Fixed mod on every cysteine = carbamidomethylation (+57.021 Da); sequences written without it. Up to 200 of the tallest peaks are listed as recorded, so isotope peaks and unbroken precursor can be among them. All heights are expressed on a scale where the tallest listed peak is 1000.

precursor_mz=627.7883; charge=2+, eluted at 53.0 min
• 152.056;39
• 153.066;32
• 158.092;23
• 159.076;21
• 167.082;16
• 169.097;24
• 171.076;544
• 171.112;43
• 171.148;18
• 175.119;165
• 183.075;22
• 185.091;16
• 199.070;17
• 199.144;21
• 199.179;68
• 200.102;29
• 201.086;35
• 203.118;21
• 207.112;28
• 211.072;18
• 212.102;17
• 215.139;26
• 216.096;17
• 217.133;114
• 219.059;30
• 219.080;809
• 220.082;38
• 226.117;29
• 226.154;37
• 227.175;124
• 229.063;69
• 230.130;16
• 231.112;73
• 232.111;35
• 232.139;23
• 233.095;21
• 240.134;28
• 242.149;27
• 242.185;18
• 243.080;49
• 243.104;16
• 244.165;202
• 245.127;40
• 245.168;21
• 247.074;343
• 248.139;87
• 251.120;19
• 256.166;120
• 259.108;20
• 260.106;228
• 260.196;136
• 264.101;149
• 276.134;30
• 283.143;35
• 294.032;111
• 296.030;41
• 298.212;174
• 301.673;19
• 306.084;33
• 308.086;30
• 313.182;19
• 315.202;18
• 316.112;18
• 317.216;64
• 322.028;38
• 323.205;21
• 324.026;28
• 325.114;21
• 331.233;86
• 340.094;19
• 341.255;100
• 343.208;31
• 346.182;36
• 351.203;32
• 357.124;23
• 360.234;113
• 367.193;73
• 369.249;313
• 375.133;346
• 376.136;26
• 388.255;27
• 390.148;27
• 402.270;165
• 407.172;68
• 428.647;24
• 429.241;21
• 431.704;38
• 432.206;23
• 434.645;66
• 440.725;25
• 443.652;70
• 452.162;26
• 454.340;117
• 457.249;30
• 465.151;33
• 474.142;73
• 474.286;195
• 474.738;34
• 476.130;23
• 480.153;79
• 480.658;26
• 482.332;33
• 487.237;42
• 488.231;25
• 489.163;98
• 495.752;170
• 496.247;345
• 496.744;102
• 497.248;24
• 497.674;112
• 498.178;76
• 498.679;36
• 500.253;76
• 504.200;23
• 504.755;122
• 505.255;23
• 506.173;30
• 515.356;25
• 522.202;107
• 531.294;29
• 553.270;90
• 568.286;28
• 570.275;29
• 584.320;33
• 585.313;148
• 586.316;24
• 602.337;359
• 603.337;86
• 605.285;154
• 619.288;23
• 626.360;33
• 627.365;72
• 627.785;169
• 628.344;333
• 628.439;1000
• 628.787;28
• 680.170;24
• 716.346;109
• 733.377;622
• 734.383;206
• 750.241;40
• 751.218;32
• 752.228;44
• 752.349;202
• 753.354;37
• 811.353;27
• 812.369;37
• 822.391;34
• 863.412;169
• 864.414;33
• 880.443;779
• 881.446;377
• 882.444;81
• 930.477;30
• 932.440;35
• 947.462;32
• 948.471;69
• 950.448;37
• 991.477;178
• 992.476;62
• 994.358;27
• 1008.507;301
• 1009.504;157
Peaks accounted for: 360.234 = y3 +GRK | 602.337 = y5 +QN | 301.673 = y5++ | 733.377 = y6 +M | 367.193 = y6++ | 880.443 = y7 +F | 440.725 = y7++ | 1008.507 = y8 +Q | 504.755 = y8++ | 570.275 = y9++ +M | 247.074 = b2 +DM | 375.133 = b3 +Q | 522.202 = b4 +F | 343.208 = y3-NH3 | 457.249 = y4-NH3 | 585.313 = y5-NH3 | 716.346 = y6-NH3 | 863.412 = y7-NH3 | 991.477 = y8-NH3 | 496.247 = y8-NH3++ | 229.063 = b2-H2O | 357.124 = b3-H2O | 219.080 = a2 | 627.785 = parent++ | 232.111 = int MQ-CO | 248.139 = int QF-CO | 260.106 = int MQ | 276.134 = int QF | 407.172 = int MQF | 220.082 = a2 iso1 | 376.136 = b3 iso1 | 496.744 = y8-NH3++ iso1 | 497.248 = y8-NH3++ iso2 | 505.255 = y8++ iso1 | 586.316 = y5-NH3 iso1 | 603.337 = y5 iso1 | 734.383 = y6 iso1 | 864.414 = y7-NH3 iso1 | 881.446 = y7 iso1 | 882.444 = y7 iso2 | 992.476 = y8-NH3 iso1 | 1009.504 = y8 iso1
Best match: DMQFMQNGRK (very high, 99%)
Modified residues: none | Molecular formula: C51H83N17O16S2 | Theoretical neutral mass: 1253.5645 Da | Error: -2.0 ppm | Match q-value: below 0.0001 | Protein's organism: Ruegeria pomeroyi

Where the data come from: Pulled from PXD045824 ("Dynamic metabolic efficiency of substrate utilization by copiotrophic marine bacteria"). Species listed for the study: Alteromonas macleodii and Ruegeria pomeroyi DSS-3. The peptides come from proteins digested with trypsin. Acquired on Orbitrap Fusion.